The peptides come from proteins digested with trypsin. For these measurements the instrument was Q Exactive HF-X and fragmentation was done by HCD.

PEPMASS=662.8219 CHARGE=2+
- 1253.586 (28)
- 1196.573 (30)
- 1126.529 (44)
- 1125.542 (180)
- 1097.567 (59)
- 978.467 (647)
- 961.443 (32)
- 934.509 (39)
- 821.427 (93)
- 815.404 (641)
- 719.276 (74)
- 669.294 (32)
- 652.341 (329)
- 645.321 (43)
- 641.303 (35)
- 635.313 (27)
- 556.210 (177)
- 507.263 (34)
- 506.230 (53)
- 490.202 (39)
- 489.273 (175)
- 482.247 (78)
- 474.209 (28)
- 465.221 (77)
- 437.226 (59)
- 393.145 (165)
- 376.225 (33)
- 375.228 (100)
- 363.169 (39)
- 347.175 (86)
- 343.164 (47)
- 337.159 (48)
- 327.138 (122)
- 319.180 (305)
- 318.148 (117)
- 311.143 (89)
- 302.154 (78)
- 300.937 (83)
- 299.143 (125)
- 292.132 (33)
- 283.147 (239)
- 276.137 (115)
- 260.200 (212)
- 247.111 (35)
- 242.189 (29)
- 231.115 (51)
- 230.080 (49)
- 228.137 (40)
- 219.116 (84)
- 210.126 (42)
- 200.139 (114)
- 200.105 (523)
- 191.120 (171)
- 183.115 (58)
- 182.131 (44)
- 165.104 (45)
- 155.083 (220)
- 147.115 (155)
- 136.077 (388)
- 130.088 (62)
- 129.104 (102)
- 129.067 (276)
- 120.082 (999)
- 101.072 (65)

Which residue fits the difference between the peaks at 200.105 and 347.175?
Gap of 147.070 observed, consistent with residue mass 147.068 for phenylalanine (F).

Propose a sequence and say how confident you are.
{"AGAFYYYNDIK": "secure, 99%"}

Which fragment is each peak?
120.082 is imm F, 978.467 is y(7), 815.404 is y(6), 200.105 is b(3), 136.077 is imm Y, 652.341 is y(5), 319.180 is a(4), 129.067 is b(2), 283.147 is int. FY-CO, 260.200 is y(2), 1125.542 is y(8), 556.210 is int. YYND, 489.273 is y(4), 191.120 is int. AF-CO, 393.145 is int. YND, 147.115 is y(1), 299.143 is int. YY-CO, 327.138 is int. YY, 276.137 is int. GAF, 129.104 is y(1)-H2O, 375.228 is y(3), 311.143 is int. FY, 347.175 is b(4), 219.116 is int. AF, 101.072 is a(2), 130.088 is y(1)-NH3, 506.230 is int. YNDI, 230.080 is int. ND, 343.164 is int. NDI, 490.202 is int. YYY, 961.443 is y(7)-NH3, 1196.573 is y(9), 242.189 is y(2)-H2O, 474.209 is int. FYY, 635.313 is y(5)-NH3
Likely also present: QVYISNIMTQK, 2+, precursor 662.86. Ions: 228.137 is b(2), 376.225 is y(3), 507.263 is y(4), 821.427 is y(7), 934.509 is y(8)